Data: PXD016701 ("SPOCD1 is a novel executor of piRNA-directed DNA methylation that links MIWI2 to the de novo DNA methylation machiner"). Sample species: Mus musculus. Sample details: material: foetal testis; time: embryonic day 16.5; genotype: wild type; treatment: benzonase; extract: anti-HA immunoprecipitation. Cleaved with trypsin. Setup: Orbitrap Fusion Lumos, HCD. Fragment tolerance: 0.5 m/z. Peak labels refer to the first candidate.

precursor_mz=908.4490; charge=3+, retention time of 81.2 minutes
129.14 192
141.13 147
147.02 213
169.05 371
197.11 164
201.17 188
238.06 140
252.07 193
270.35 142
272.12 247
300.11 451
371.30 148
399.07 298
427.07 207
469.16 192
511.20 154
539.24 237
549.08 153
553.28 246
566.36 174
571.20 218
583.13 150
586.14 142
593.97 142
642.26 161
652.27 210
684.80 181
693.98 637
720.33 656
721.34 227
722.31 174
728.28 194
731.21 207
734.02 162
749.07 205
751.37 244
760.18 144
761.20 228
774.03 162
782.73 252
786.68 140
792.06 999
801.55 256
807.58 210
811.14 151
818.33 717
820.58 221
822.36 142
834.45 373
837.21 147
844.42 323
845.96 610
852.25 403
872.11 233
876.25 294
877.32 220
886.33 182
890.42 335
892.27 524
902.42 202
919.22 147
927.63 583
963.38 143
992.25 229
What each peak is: 147.02 y1, 566.36 y6, 720.33 y8, 834.45 y9, 963.38 y10, 693.98 y15++, 792.06 y17++, 892.27 y19++, 927.63 y20++, 992.25 y21++, 818.33 y26+++, 272.12 b3, 571.20 b6, 129.14 y1-H2O, 652.27 b7-H2O, 872.11 b19-H2O++, 553.28 b6-H2O or y12++, 721.34 y8 M+1
Top hit: IGTPAMVAEASLPVHSGAAENPGTSGSSK [0.90]
Molecular formula: C114H187N33O42S
Theoretical neutral mass: 2722.3232 Da
Precursor mass error: +0.7 ppm
Intensity explained: 41%
Cleavages seen: 12 of 28
Order not shown by the fragments: I1-T3, P4-M6, V7-A8, S11-L12, P13-V14, H15-A19, P22-G23, T24-S28